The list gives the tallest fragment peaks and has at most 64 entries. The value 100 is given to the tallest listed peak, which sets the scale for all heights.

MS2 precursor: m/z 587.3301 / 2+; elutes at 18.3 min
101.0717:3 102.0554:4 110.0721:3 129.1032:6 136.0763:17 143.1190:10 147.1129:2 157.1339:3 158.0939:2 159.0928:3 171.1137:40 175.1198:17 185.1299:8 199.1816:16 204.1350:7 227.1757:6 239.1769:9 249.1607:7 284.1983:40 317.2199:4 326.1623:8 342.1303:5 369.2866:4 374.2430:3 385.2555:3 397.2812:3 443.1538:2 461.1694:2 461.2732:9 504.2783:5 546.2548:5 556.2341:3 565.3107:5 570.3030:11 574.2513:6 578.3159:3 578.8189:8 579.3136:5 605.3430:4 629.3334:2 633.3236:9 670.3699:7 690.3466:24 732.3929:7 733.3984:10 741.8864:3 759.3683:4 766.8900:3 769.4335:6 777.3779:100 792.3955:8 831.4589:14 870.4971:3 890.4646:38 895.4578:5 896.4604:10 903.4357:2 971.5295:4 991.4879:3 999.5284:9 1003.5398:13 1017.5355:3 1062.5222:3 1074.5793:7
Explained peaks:
129.1032  y1-H2O+
143.1190  a2+
147.1129  y1+
157.1339  internal AL-CO
171.1137  b2+
185.1299  internal AL
199.1816  internal LI-CO
204.1350  y2+
227.1757  internal LI
284.1983  b3+
317.2199  y3+
369.2866  a4+
374.2430  y4+
397.2812  b4+
461.2732  y5+
578.8189  precursor-NH3++
633.3236  y7+
690.3466  y8+
759.3683  y9-H2O+
777.3779  y9+
890.4646  y10+
1003.5398  y11+
1074.5793  y12+
Top candidate: VALISGGDSGIGK (99%)
Calculated monoisotopic mass: 1172.6401 Da; Error: +4.7 ppm; Matched intensity: 61%; Bond coverage: 11 of 12; Neutral mass: 1172.646 Da
Likely also present: WRVVEVTER, charge 2, m/z 587.33; its peaks: y1+ 175.1198, y4+ 504.2783, b5+ 670.3699, y6+ 732.3929, y7+ 831.4589, b8+ 999.5284

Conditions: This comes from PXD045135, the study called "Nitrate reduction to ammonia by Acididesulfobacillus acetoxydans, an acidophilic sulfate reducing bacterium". The analysed material came from Acididesulfobacillus acetoxydans. Experimental condition: strain: DSM 29876; material: cells; medium: anoxic basal medium with glycerol and yeast extract; time: mid-exponential phase; treatment: sulfate as electron acceptor (20 mM sulfate). The protease here was trypsin. Acquired on Orbitrap Exploris 480 with HCD.